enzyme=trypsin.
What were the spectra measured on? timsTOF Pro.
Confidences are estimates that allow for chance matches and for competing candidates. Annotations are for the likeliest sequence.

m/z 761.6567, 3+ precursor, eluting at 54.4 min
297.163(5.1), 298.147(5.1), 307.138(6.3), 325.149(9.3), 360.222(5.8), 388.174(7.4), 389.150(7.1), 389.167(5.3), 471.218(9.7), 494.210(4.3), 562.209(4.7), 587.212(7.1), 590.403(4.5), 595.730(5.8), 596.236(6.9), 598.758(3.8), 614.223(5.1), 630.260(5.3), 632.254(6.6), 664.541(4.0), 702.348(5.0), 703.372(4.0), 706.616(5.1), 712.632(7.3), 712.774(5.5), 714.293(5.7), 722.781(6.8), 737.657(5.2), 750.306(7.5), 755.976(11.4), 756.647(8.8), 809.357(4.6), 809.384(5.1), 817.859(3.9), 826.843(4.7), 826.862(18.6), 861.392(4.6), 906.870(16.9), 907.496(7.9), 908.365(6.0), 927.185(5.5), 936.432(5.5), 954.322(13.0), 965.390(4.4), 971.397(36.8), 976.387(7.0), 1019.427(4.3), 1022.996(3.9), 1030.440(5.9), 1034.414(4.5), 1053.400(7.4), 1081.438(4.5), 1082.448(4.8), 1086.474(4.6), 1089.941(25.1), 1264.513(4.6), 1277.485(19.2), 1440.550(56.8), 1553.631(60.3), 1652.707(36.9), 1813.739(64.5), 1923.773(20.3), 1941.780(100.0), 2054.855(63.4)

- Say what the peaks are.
  307.14,y2
325.15,b3-NH3
389.15,internal EC(cam)V
471.22,b4
587.21,y10-NH3(2+)
595.73,y10(2+)
596.24,y10(2+) iso1
614.22,b5-NH3
755.98,precursor-NH3(3+)
817.86,y14-H2O(2+)
826.86,y14(2+)
906.87,y15(2+)
954.32,y8
971.40,y16(2+)
1019.43,y17-NH3(2+)
1053.40,y9
1277.49,y11
1440.55,y12
1553.63,y13
1652.71,y14
1923.77,y16-H2O
1941.78,y16
2054.86,y17

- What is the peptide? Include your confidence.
  NNIEC(cam)VLYSHVC(cam)DGEADC(cam)K
Certainty: 99%

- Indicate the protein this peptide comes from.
  EGF-like domain-containing protein (A0A8C7SEL4, Oncorhynchus mykiss), residues 335 to 353 (shared; other genes: 7).

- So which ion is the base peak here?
  The signal at m/z 1941.780 is annotated y16: the last 16 residues (ECVLYSHVCDGEADCK), charge 1+.

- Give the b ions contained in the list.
  b4.